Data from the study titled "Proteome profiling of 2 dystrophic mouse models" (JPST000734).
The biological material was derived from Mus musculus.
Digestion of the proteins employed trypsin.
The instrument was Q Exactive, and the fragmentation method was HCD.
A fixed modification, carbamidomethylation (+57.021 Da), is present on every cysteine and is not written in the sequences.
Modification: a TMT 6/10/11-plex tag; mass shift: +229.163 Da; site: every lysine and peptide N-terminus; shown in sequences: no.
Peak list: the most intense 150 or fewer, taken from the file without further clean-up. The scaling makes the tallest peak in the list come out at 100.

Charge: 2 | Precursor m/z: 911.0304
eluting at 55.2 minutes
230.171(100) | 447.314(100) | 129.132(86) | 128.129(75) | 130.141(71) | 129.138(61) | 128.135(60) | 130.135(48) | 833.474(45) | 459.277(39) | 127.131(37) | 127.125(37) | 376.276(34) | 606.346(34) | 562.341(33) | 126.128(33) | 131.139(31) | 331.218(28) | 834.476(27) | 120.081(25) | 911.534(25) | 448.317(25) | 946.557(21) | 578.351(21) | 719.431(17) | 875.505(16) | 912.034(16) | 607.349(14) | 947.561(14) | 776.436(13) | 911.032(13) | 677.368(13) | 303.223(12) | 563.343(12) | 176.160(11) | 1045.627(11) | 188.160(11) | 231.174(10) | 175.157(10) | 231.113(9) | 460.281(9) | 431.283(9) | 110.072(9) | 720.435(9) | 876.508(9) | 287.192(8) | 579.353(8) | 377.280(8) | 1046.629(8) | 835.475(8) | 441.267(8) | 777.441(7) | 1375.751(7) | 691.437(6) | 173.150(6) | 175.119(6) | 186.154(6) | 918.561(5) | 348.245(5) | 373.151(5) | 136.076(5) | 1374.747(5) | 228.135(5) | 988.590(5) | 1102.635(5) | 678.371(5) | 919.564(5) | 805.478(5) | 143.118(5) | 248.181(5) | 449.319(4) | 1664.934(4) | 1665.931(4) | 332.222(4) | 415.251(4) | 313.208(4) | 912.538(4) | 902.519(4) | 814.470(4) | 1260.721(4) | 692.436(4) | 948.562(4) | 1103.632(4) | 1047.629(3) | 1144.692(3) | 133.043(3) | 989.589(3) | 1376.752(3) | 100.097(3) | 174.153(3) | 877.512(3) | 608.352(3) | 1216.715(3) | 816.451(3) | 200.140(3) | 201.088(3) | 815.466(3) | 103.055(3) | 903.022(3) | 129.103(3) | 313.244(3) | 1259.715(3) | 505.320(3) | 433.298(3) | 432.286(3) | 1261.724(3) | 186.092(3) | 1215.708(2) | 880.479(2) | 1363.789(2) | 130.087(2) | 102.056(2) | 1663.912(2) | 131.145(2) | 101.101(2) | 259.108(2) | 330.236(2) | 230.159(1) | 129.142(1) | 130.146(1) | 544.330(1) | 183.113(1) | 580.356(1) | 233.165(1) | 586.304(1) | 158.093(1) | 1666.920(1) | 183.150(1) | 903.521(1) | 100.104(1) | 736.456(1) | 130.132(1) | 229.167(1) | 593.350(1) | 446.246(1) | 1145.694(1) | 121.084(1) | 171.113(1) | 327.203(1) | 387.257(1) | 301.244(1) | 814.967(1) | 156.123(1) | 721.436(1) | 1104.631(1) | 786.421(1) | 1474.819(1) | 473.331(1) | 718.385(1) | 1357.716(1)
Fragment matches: 120.081 is immonium F, 121.084 is immonium F isotope, 126.128 is reporter ion, 127.125 is reporter ion, 127.131 is reporter ion, 128.129 is reporter ion, 128.135 is reporter ion, 129.132 is reporter ion, 129.138 is reporter ion, 129.142 is reporter ion, 130.132 is reporter ion, 130.135 is reporter ion, 130.141 is reporter ion, 130.146 is reporter ion, 131.139 is reporter ion, 131.145 is reporter ion, 200.140 is internal-LN-CO, 228.135 is internal-LN, 230.171 is cleaved tag, 231.174 is cleaved tag isotope, 303.223 is a1, 327.203 is internal-NIV, 331.218 is b1, 332.222 is b1 isotope, 376.276 is y1, 377.280 is y1 isotope, 431.283 is a2, 432.286 is a2 isotope, 441.267 is b2-H2O, 447.314 is y2, 448.317 is y2 isotope, 449.319 is y2 2nd isotope, 459.277 is b2, 460.281 is b2 isotope, 544.330 is y3-H2O, 562.341 is y3, 563.343 is y3 isotope, 578.351 is a3, 579.353 is a3 isotope, 580.356 is a3 2nd isotope, 606.346 is b3, 607.349 is b3 isotope, 608.352 is b3 2nd isotope, 677.368 is y4, 678.371 is y4 isotope, 691.437 is a4, 692.436 is a4 isotope, 719.431 is b4, 720.435 is b4 isotope, 721.436 is b4 2nd isotope, 776.436 is y5, 777.441 is y5 isotope, 805.478 is a5, 816.451 is b5-NH3, 833.474 is b5, 834.476 is b5 isotope, 835.475 is b5 2nd isotope, 875.505 is y6, 876.508 is y6 isotope, 877.512 is y6 2nd isotope, 902.519 is precursor-NH3 2+, 903.022 is precursor-NH3 2+ isotope, 903.521 is precursor-NH3 2+ 2nd isotope, 911.032 is precursor 2+, 911.534 is precursor 2+ isotope, 912.034 is precursor 2+ 2nd isotope, 912.538 is precursor 2+ 3rd isotope, 918.561 is a6, 919.564 is a6 isotope, 946.557 is b6, 947.561 is b6 isotope, 948.562 is b6 2nd isotope, 988.590 is y7, 989.589 is y7 isotope, 1045.627 is b7, 1046.629 is b7 isotope, 1047.629 is b7 2nd isotope, 1102.635 is y8, 1103.632 is y8 isotope, 1104.631 is y8 2nd isotope, 1144.692 is b8, 1145.694 is b8 isotope, 1215.708 is y9, 1216.715 is y9 isotope, 1259.715 is b9, 1260.721 is b9 isotope, 1261.724 is b9 2nd isotope, 1357.716 is b10-NH3, 1374.747 is b10, 1375.751 is b10 isotope, 1376.752 is b10 2nd isotope
Best hit: TQFLNIVVDDAK (prob. 99%)
Mods: only the fixed ones; Formula: C77[13C]8H139N17[15N]2O24; Calculated monoisotopic mass: 1820.0449 Da; Mass error: +0.7 ppm; Share of listed intensity explained: 88%; Cleavages seen: 11 of 11; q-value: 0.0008; Protein match: Interferon gamma inducible protein 47 (Ifi47, Q99M59); Species: Mus musculus; Measured neutral mass: 1820.046 Da; Stretches of unproven order: none